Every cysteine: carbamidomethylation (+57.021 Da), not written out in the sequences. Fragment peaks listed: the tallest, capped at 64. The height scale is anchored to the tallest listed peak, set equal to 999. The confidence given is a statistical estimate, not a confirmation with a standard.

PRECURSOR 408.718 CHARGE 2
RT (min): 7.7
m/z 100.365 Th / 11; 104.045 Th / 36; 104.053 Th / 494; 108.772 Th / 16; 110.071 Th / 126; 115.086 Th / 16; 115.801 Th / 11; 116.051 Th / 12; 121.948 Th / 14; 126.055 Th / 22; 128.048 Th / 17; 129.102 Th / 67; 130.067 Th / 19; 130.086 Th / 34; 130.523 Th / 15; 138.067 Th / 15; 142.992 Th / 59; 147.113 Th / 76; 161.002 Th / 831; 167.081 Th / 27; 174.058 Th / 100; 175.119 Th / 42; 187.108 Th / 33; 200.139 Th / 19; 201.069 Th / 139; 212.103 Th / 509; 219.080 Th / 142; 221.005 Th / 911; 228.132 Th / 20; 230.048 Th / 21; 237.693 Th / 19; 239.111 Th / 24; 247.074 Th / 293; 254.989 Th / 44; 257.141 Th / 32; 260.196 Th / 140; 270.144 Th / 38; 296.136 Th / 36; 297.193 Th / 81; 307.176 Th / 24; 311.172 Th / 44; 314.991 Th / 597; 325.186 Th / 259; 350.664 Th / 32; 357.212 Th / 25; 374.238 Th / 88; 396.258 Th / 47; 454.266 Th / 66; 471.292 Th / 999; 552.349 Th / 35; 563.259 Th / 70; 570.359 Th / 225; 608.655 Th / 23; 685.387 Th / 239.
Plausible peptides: {"MDVPNIK": 0.99}
Modifications: none
Formula: C35H61N9O11S
Calculated mass: 815.4211 Da
Share of listed intensity explained: 44%
Backbone bonds with an ion: 6 of 6
Measured neutral mass: 815.421 Da
Peak labels: 104.053 imm. M | 129.102 y1-H2O | 130.086 y1-NH3 | 147.113 y1 | 219.080 a2 | 247.074 b2 | 260.196 y2 | 311.172 VPN internal | 325.186 PNI internal | 357.212 y3-NH3 | 374.238 y3 | 454.266 y4-NH3 | 471.292 y4 | 570.359 y5 | 685.387 y6

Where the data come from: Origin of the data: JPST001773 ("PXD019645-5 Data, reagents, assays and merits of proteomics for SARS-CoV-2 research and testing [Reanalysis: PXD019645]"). Proteolysis: trypsin. Which instrument? Orbitrap Fusion Lumos.